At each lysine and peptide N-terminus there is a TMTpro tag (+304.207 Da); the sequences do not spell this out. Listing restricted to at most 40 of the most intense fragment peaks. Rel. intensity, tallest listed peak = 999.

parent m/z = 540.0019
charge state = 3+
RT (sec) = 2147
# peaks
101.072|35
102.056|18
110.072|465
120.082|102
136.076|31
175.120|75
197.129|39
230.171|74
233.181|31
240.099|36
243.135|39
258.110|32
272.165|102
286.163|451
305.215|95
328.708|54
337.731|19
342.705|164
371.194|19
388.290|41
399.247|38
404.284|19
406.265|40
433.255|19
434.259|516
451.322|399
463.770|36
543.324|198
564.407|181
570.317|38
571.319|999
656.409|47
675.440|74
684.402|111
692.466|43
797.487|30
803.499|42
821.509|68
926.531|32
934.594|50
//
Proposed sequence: EHILEQLK (secure)
Elemental formula: C61[13C]14H126N14[15N]4O20 | Error: +5.7 ppm | Share of listed intensity explained: 87% | Cleavages seen: 7 of 7 | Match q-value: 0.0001 | From protein: Intermembrane lipid transfer protein VPS13C (Vps13c, Q8BX70) | Taxon: Mus musculus | Precursor neutral mass: 1616.984 Da | Order not shown by the fragments: none
Explained peaks:
101.072	Imm-Q
102.056	Imm-E
110.072	Imm-H
240.099	int. EQ-H2O
243.135	int. LE
258.110	int. EQ
286.163	b2++
305.215	intact tag
342.705	b3++
371.194	int. LEQ
399.247	b4++
406.265	a1
434.259	b1
451.322	y1
463.770	b5++
543.324	a2
564.407	y2
571.319	b2
656.409	a3
675.440	y3-NH3
684.402	b3
692.466	y3
797.487	b4
803.499	y4-H2O
821.509	y4
926.531	b5
934.594	y5

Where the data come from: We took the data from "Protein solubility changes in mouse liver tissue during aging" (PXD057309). The sample originates from Mus musculus. Protease used: trypsin. The instrument was Orbitrap Exploris 480, and the fragmentation method was HCD.